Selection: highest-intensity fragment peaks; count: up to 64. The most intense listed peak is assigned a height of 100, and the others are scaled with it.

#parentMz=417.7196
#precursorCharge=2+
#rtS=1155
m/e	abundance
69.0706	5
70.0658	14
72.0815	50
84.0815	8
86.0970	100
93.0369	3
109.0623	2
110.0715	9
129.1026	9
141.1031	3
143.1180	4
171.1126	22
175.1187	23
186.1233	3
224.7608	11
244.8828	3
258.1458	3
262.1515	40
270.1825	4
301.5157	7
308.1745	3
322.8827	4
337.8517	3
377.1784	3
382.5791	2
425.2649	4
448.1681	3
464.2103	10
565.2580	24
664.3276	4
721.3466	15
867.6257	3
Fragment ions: 72.08 [immonium V], 86.10 [immonium L/I], 143.12 [a2], 171.11 [b2], 175.12 [y1], 258.15 [GVT internal], 262.15 [y2], 270.18 [b3], 377.18 [y3], 464.21 [y4], 565.26 [y5], 664.33 [y6], 721.35 [y7]
Best hit: IGVTSDSR
How sure: 0.99
Modifications: none; Elemental formula: C33H59N11O14; Theoretical neutral mass: 833.4243 Da; Error: +0.4 ppm; Explained intensity: 75%; Bonds covered: 7 of 7; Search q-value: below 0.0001; Residues whose order the peaks leave open: none

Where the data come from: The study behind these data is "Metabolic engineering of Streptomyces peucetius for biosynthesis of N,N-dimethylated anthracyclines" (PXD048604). Derived from Streptomyces peucetius subsp. caesius. Protease: trypsin. Data were collected with HCD fragmentation on Q Exactive HF.